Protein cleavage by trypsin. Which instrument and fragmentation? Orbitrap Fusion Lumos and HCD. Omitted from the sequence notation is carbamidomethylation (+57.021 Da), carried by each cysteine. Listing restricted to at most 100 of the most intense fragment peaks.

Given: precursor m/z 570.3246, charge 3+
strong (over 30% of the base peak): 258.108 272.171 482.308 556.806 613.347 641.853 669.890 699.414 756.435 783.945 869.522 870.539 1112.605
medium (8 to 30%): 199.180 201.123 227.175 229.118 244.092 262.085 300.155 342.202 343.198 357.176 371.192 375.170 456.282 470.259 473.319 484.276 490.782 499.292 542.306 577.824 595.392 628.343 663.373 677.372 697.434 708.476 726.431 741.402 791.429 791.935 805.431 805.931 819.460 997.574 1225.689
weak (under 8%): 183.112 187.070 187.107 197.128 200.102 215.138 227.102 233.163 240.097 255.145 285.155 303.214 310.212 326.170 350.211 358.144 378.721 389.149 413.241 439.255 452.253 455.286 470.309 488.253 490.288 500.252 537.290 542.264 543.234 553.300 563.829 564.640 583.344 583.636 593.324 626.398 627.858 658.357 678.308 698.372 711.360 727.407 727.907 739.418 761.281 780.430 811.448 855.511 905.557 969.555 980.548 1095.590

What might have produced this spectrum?
AADLLIDQLGPEGLRK
How sure: secure
Other contenders: none

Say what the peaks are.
{"187.070": "int. AD", "199.180": "int. LL-CO", "201.123": "int. DL-CO", "227.102": "int. PE", "227.175": "int. LL", "229.118": "int. DL", "240.097": "b3-H2O", "244.092": "int. DQ", "258.108": "b3", "300.155": "int. ADL", "303.214": "y2", "342.202": "int. DLL", "343.198": "a4", "350.211": "y6^2+", "357.176": "int. IDQ", "371.192": "b4", "378.721": "y7^2+", "413.241": "int. ADLL", "455.286": "int. DLLI", "456.282": "a5", "470.259": "int. LIDQ", "473.319": "y4", "484.276": "b5", "490.288": "y9-H2O^2+", "490.782": "y9-NH3^2+", "499.292": "y9^2+", "556.806": "y10^2+", "613.347": "y11^2+", "669.890": "y12^2+", "699.414": "y6", "726.431": "y13^2+", "756.435": "y7", "783.945": "y14^2+", "819.460": "y15^2+", "869.522": "y8", "980.548": "y9-NH3", "997.574": "y9", "1112.605": "y10", "1225.689": "y11"}